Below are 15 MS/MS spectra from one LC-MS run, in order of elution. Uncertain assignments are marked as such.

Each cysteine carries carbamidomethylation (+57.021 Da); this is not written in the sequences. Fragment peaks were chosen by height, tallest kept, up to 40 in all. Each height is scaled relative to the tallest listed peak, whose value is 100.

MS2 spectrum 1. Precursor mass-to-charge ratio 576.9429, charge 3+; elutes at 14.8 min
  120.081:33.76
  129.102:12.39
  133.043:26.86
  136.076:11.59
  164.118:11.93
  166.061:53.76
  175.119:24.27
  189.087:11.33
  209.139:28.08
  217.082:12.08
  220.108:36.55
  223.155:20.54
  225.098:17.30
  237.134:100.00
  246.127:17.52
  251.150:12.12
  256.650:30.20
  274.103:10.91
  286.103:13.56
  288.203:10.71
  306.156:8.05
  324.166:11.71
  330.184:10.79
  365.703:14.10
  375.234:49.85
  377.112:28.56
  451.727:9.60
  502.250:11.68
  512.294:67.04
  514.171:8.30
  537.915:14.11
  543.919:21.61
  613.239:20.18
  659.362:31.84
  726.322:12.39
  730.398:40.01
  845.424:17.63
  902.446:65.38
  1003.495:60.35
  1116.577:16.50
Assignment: VHSECLTGDAFHSLR - almost certain, 99%
PTMs: only the fixed ones
Chemical formula: C73H113N23O24S
Intensity explained: 80%
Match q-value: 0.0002
Protein: Riboflavin biosynthesis protein RibBA (ribBA, A3DBL8)
Explained peaks:
237.134 b2
512.294 y4
902.446 y8
1003.495 y9
375.234 y3
730.398 y6
120.081 imm F
659.362 y5
256.650 y4^2
377.112 SEC internal
209.139 a2
133.043 imm C(cam)
175.119 y1
543.919 y14^3
613.239 b5
845.424 y7
225.098 HS internal
1116.577 y10
365.703 y6^2
726.322 b6
217.082 SE internal
324.166 b3
502.250 y9^2
189.087 SE-CO internal
274.103 TGD internal
330.184 y5^2
288.203 y2
451.727 y8^2
514.171 HSEC internal
306.156 b3-H2O

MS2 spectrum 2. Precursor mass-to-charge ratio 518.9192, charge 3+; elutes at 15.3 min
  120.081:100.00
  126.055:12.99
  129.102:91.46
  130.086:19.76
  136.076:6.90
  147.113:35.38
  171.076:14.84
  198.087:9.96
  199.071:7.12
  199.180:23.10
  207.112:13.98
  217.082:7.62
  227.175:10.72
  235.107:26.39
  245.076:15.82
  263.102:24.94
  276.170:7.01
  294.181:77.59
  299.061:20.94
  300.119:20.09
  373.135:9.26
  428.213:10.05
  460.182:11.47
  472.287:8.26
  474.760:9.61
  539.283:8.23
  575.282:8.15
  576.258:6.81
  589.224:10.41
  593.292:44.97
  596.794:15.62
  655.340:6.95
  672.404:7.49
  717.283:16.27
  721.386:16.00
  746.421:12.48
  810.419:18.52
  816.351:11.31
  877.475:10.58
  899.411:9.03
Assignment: QSFDEAGVKPSDFK - almost certain, 99%
PTMs: none
Chemical formula: C69H103N17O24
Intensity explained: 80%
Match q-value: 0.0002
Protein: Phenylacetate--CoA ligase (Cthe_2792, A3DJ62)
Explained peaks:
120.081 imm F
129.102 y1-H2O
294.181 y2
593.292 y5
147.113 y1
235.107 SF internal
263.102 FD internal
300.119 PSD internal
130.086 y1-NH3
717.283 b7-H2O
721.386 y6
245.076 DE internal
596.794 y11^2
207.112 SF-CO internal
460.182 b4-H2O
816.351 b8-H2O
877.475 y8
589.224 b5-H2O
428.213 KPSD internal
198.087 b2-H2O
474.760 y9^2
373.135 DEAG internal
539.283 y10^2
575.282 y5-H2O
217.082 DE-CO internal
199.071 b2-NH3
276.170 y2-H2O

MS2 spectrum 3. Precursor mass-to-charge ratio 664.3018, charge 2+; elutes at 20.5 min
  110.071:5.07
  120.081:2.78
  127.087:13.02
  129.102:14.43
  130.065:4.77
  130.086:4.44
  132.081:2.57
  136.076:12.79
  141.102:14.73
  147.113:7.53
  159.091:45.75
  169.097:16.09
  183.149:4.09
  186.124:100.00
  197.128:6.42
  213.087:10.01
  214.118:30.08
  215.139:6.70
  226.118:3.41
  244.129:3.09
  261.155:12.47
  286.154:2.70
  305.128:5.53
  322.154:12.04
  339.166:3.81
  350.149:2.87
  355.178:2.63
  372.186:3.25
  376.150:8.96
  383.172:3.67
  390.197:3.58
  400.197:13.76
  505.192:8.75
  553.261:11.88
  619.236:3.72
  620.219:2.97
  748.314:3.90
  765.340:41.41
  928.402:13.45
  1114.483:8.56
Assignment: NVWYPDYENK - almost certain, 99%
PTMs: none
Chemical formula: C62H82N14O19
Intensity explained: 80%
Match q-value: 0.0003
Protein: Amidohydrolase family, putative (COPRO5265_0712, B5Y8G3)
Explained peaks:
186.124 a2
159.091 imm W
765.340 y6
214.118 b2
129.102 y1-H2O
400.197 b3
928.402 y7
136.076 imm Y
261.155 y2
322.154 WY-CO internal
553.261 y4
213.087 PD internal
376.150 YPD internal
505.192 PDYE internal
1114.483 y8
147.113 y1
130.086 y1-NH3
748.314 y6-NH3
619.236 PDYEN internal
383.172 y6^2
390.197 y3
372.186 y3-H2O
244.129 y2-NH3
350.149 WY internal
286.154 VW internal

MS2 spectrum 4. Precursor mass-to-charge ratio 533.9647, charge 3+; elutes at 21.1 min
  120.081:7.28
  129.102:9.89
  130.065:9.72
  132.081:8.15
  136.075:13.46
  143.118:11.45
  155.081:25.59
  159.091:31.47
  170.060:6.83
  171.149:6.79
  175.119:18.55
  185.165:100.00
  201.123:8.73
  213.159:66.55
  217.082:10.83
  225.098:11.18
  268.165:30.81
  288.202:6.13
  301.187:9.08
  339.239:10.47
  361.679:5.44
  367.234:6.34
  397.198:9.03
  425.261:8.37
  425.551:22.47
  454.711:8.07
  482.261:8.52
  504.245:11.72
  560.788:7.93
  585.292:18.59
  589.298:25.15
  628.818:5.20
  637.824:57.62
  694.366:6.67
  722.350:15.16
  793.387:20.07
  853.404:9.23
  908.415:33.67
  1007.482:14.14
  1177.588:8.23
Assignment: LVLPGLVDAHCHLR - almost certain, 99%
PTMs: only the fixed ones
Chemical formula: C71H118N22O18S
Intensity explained: 77%
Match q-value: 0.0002
Protein: Dihydroorotase (pyrC, A3DE07)
Explained peaks:
185.165 a2
213.159 b2
637.824 y11^2
908.415 y7
268.165 LPG internal
155.081 PG internal
589.298 y10^2
425.551 y11^3
793.387 y6
585.292 y4
175.119 y1
722.350 y5
1007.482 y8
504.245 y8^2
397.198 y6^2
482.261 PGLVD internal
425.261 y3
1177.588 y10
454.711 y7^2
560.788 y9^2
694.366 y12^2
367.234 VLPG internal
288.202 y2
361.679 y5^2
628.818 y11-H2O^2

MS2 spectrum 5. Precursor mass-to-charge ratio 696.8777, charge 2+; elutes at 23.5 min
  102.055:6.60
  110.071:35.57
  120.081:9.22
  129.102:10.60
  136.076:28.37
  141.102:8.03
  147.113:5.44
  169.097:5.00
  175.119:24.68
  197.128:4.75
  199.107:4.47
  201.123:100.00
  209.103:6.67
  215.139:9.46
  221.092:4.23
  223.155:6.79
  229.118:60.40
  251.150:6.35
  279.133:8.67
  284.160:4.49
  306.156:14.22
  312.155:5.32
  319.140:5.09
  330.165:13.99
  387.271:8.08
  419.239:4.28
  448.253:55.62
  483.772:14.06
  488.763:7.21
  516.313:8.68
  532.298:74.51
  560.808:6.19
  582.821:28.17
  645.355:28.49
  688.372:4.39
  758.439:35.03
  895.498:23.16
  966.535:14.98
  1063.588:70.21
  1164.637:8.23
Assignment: DITPAHIEEIVR - almost certain, 99%
PTMs: none
Chemical formula: C61H101N17O20
Intensity explained: 88%
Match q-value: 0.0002
Protein: Pyruvate synthase subunit PorA (porA, P56810)
Explained peaks:
201.123 a2
532.298 y9^2
1063.588 y9
229.118 b2
448.253 y7^2
110.071 imm H
758.439 y6
645.355 y5
582.821 y10^2
175.119 y1
895.498 y7
966.535 y8
306.156 PAH internal
483.772 y8^2
330.165 b3
215.139 IT internal
516.313 y4
1164.637 y10
387.271 y3
141.102 PA-CO internal
223.155 HI-CO internal
209.103 AH internal
102.055 imm E
251.150 HI internal
312.155 b3-H2O
169.097 PA internal
197.128 IT-H2O internal
199.107 TP internal
419.239 PAHI internal

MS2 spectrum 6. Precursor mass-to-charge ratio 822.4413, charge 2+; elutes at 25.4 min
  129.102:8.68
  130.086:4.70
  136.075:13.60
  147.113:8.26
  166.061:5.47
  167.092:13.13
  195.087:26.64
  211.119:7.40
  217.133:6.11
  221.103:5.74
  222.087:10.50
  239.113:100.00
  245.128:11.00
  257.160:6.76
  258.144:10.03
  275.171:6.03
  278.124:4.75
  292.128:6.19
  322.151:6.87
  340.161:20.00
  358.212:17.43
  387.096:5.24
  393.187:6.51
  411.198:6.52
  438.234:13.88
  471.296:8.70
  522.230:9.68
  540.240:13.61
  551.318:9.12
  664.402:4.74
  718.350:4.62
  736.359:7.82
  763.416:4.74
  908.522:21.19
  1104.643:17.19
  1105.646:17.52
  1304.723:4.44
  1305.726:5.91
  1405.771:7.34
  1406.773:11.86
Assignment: THTAEPVPFLLYQK - almost certain, 99%
PTMs: none
Chemical formula: C78H118N18O21
Intensity explained: 85%
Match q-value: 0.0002
Protein: Proposed homoserine kinase (Cthe_1292, A3DEZ5)
Explained peaks:
239.113 b2
908.522 y7
340.161 b3
1105.646 y9+i
358.212 PFL internal
1104.643 y9
438.234 y3
540.240 b5
136.075 imm Y
1406.773 y12+i
245.128 PF internal
258.144 y2-NH3
522.230 b5-H2O
551.318 y4
471.296 PFLL internal
129.102 y1-H2O
147.113 y1
736.359 b7
211.119 a2
1405.771 y12
322.151 b3-H2O
257.160 y2-H2O
411.198 b4
393.187 b4-H2O
292.128 YQ internal
217.133 PF-CO internal
275.171 y2
1305.726 y11+i
221.103 b2-H2O
664.402 y5
130.086 y1-NH3
718.350 b7-H2O
1304.723 y11

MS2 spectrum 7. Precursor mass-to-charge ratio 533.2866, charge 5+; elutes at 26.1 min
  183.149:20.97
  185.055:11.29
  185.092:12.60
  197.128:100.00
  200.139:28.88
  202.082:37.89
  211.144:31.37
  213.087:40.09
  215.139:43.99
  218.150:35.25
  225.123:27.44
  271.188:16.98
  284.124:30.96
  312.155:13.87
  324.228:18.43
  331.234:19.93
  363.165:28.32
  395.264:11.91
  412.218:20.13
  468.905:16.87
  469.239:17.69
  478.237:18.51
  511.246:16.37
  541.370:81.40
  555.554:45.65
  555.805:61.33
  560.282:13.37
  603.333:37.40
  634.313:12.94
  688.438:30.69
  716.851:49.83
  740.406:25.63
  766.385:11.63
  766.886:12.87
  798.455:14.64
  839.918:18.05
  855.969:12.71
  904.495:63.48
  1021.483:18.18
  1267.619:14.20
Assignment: ELSNPDAKPDDFVRPGHVFPLIAK - highly likely, 90%
PTMs: none
Chemical formula: C122H188N32O35
Intensity explained: 47%
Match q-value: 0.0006
Protein: Riboflavin biosynthesis protein RibBA (ribBA, A3DBL8)
Explained peaks:
541.370 y5
904.495 y16^2
215.139 a2
603.333 y16^3
218.150 y2
284.124 PDA internal
688.438 y6
200.139 y2-H2O
225.123 b2-H2O
740.406 y20^3
412.218 LSNP internal
331.234 y3
324.228 PLI internal
271.188 y5^2
798.455 y14^2
312.155 b3-H2O
855.969 y15^2
395.264 PLIA internal

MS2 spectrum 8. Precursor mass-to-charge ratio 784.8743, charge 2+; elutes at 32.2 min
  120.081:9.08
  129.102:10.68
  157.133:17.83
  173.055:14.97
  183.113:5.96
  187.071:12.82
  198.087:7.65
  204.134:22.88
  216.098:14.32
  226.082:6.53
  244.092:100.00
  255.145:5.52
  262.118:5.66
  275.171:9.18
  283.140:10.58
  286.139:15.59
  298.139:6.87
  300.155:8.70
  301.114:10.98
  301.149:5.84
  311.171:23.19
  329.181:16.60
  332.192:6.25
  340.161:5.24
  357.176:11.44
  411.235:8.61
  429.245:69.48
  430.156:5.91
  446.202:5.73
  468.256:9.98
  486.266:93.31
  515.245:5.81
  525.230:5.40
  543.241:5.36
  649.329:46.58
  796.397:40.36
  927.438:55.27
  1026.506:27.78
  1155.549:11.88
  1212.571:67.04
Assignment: GDAIGEVMFYGPGAGK - almost certain, 99%
PTMs: none
Chemical formula: C70H105N17O22S
Intensity explained: 85%
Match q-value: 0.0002
Protein: Homoserine dehydrogenase (Cthe_1376, A3DF79)
Explained peaks:
244.092 b3
486.266 y6
429.245 y5
1212.571 y12
927.438 y9
649.329 y7
796.397 y8
1026.506 y10
204.134 y2
329.181 a4
286.139 GEV internal
173.055 b2
216.098 a3
187.071 DA internal
1155.549 y11
357.176 b4
129.102 y1-H2O
283.140 GPGA internal
275.171 y3
120.081 imm F
300.155 DAI internal
226.082 b3-H2O
332.192 y4
515.245 a6
525.230 b6-H2O
543.241 b6

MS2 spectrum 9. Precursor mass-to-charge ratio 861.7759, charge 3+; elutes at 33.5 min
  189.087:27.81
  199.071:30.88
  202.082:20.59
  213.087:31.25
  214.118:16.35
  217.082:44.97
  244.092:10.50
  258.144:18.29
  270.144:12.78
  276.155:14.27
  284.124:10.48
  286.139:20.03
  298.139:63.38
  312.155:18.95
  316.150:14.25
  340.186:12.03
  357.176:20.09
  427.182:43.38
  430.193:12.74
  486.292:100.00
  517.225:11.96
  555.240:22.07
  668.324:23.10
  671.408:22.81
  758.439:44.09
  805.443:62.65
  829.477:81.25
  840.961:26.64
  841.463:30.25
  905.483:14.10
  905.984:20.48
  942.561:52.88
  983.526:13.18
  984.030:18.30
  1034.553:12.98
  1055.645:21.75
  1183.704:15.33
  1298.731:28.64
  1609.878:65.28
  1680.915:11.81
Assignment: DTVNSTGVEAPDVDQLIASGKPLEK - almost certain, 99%
PTMs: none
Chemical formula: C110H183N29O42
Intensity explained: 98%
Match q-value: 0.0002
Protein: thymidine phosphorylase (pdp, B5Y8P2)
Explained peaks:
486.292 y4
829.477 y8
1609.878 y15
298.139 b3-H2O
805.443 y15^2
942.561 y9
217.082 b2
758.439 y7
427.182 PDVD internal
213.087 PD internal
199.071 b2-H2O
841.463 y16^2+i
1298.731 y12
189.087 a2
840.961 y16^2
668.324 PDVDQL internal
671.408 y6
555.240 PDVDQ internal
1055.645 y10
202.082 NS internal
905.984 y17^2+i
357.176 DQL internal
286.139 GVE internal
312.155 PDV internal
984.030 y19^2+i
258.144 y2-H2O
214.118 VN internal
1183.704 y11
276.155 y2
316.150 b3
905.483 y17^2
983.526 y19^2
430.193 b4
340.186 PLE internal
517.225 b5
1680.915 y16
244.092 DQ internal
284.124 APD internal

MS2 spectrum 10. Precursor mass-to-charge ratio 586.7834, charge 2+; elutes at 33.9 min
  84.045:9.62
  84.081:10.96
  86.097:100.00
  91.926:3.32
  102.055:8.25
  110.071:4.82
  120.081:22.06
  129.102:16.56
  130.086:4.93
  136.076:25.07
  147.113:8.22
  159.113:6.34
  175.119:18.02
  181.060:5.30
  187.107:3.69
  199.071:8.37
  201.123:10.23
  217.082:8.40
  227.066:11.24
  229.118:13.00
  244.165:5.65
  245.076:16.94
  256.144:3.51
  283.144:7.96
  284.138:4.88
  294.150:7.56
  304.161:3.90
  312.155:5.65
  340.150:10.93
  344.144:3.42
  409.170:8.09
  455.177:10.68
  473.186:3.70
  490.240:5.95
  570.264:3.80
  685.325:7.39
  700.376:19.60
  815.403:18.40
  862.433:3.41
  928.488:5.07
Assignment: YFDLINEMK - highly likely, 90%
PTMs: none
Chemical formula: C54H81N11O16S
Intensity explained: 48%
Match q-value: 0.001
Protein: Aminotransferase (aspC, L7VIP0)
Explained peaks:
86.097 imm L/I
136.076 imm Y
120.081 imm F
129.102 y1-H2O
84.081 imm K-NH3
84.045 imm E-H2O
102.055 imm E
147.113 y1
283.144 a2
130.086 y1-NH3
862.433 y7

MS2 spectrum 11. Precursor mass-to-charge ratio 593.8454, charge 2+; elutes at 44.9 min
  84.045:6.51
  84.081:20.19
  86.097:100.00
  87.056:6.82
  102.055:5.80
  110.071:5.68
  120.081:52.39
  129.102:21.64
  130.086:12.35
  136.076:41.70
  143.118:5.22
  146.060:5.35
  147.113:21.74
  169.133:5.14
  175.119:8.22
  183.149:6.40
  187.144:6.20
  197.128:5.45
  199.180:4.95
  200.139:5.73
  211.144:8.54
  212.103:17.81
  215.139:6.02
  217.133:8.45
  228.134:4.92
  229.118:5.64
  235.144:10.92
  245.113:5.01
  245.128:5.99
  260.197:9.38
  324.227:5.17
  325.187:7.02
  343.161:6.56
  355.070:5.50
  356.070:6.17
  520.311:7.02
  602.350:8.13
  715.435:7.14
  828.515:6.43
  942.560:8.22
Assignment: FPNLIDNILK - almost certain, 99%
PTMs: none
Chemical formula: C56H91N13O15
Intensity explained: 69%
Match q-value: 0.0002
Protein: Fe-S cluster domain protein (Cthe_0335, A3DC94)
Explained peaks:
86.097 imm L/I
120.081 imm F
147.113 y1
129.102 y1-H2O
84.081 imm K-NH3
212.103 PN internal
130.086 y1-NH3
260.197 y2
217.133 a2
942.560 y8
602.350 y5
715.435 y6
325.187 PNL internal
520.311 y9^2
87.056 imm N
343.161 IDN internal
828.515 y7
245.128 b2
200.139 NL-CO internal
229.118 ID internal
228.134 NL internal

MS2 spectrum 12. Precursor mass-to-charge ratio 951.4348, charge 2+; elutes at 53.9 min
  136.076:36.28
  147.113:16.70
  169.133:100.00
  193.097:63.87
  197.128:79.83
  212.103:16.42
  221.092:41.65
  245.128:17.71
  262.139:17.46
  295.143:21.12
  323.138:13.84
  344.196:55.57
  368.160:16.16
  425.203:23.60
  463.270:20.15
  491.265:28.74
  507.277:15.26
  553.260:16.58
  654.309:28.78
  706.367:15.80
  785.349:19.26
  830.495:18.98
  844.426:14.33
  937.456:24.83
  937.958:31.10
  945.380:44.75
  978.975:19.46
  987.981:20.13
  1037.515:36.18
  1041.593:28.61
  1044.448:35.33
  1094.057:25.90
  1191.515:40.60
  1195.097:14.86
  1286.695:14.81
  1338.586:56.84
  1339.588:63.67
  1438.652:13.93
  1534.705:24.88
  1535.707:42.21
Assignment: GYFPVFFVCMTQYDK - almost certain, 99%
PTMs: only the fixed ones
Chemical formula: C91H124N18O23S2
Intensity explained: 54%
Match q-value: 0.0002
Protein: 2,3-bisphosphoglycerate-independent phosphoglycerate mutase (gpmI, A3DBQ2)
Explained peaks:
193.097 a2
1339.588 y10+i
1338.586 y10
344.196 FPV internal
945.380 y7
1535.707 y12+i
221.092 b2
1191.515 y9
136.076 imm Y
1044.448 y8
654.309 y5
491.265 FPVF internal
1534.705 y12
425.203 y3
785.349 y6
262.139 y2
147.113 y1
553.260 y4
368.160 b3

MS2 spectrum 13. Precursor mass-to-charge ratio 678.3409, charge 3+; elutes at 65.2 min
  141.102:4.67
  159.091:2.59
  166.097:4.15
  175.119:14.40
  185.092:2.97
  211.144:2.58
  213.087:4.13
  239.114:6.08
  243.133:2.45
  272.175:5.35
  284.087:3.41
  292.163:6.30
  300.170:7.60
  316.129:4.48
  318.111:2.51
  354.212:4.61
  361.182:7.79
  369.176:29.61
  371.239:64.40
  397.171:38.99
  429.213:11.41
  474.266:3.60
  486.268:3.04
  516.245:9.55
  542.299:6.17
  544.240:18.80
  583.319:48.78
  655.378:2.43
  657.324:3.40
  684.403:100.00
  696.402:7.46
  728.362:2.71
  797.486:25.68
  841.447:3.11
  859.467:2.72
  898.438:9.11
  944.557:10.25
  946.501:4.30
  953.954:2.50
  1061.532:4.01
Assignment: IWELIDAMDSYIPDPVR - almost certain, 99%
PTMs: none
Chemical formula: C93H141N21O28S
Intensity explained: 40%
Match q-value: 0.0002
Protein: Elongation factor Tu (tuf, B5Y989)
Explained peaks:
371.239 y3
583.319 y5
175.119 y1
429.213 b3
300.170 b2
696.402 y6
292.163 y5^2
542.299 b4
272.175 a2
354.212 y3-NH3
946.501 y8
1061.532 y9
841.447 b7
486.268 y4
859.467 y7
159.091 imm W
318.111 DAM internal
655.378 b5

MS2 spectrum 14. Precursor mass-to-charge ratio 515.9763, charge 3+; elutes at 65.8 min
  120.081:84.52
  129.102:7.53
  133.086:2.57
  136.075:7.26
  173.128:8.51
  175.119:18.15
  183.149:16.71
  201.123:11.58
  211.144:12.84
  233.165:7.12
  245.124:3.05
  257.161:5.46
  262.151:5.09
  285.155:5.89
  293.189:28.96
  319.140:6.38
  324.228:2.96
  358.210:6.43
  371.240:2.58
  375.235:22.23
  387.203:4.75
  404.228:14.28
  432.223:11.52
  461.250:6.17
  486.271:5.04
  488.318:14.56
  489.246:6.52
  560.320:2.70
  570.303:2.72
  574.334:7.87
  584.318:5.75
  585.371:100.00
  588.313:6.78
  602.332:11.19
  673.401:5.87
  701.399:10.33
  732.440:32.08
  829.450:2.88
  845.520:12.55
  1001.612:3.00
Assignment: FGVLQRLTLADKGK - about even, 60%
Explained peaks:
120.081 imm F
732.440 y7
845.520 y8
701.399 b6
129.102 y1-H2O
1001.612 y9
371.240 RLT internal

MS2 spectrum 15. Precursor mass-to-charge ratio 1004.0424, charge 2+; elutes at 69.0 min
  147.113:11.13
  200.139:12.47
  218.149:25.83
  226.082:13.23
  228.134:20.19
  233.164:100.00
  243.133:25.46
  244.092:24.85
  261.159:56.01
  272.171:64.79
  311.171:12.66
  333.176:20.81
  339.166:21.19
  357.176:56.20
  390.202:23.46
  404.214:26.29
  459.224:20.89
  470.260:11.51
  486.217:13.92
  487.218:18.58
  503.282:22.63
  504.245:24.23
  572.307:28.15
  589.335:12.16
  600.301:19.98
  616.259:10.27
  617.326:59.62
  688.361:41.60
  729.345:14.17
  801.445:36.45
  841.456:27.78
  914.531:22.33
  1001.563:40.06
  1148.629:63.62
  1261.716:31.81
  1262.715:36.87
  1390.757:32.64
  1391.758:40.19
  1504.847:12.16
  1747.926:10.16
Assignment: FIENLEIFSLLANVADAK - almost certain, 99%
PTMs: none
Chemical formula: C93H147N21O28
Intensity explained: 84%
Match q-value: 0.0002
Protein: O-acetylhomoserine/O-acetylserine sulfhydrylase (Cthe_1842, A3DGI4)
Explained peaks:
233.164 a2
1148.629 y11
617.326 b5
357.176 IEN internal
261.159 b2
688.361 y7
1391.758 b12+i
1001.563 y10
1262.715 y12+i
801.445 y8
1390.757 b12
1261.716 y12
404.214 y4
218.149 y2
243.133 IE internal
244.092 EN internal
504.245 b4
390.202 b3
503.282 y5
914.531 y9
339.166 IEN-H2O internal
333.176 y3
228.134 NL internal
600.301 b5-NH3
487.218 b4-NH3
729.345 b6-NH3
486.217 ENLE internal
226.082 EN-H2O internal
200.139 y2-H2O
589.335 a5
470.260 IENL internal
147.113 y1

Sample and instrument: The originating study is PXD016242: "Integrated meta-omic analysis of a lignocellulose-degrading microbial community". Cells separated from substrate by centrifugation, bead-beating lysis, SDS-PAGE with each lane cut into 16 slices, in-gel trypsin digestion, C18 desalting; nanoLC-MS/MS on Q Exactive, 90 min gradient, data-dependent top-10, label-free quantification. Recorded for this sample: organism: SEM1b microbial consortium (Ruminiclostridium thermocellum, Coprothermobacter proteolyticus, Methanothermobacter thermautotrophicus and others); material: cells from culture; medium: spruce cellulose medium; time: 13 h. The protease here was trypsin. MS instrument: Q Exactive | fragmentation: HCD.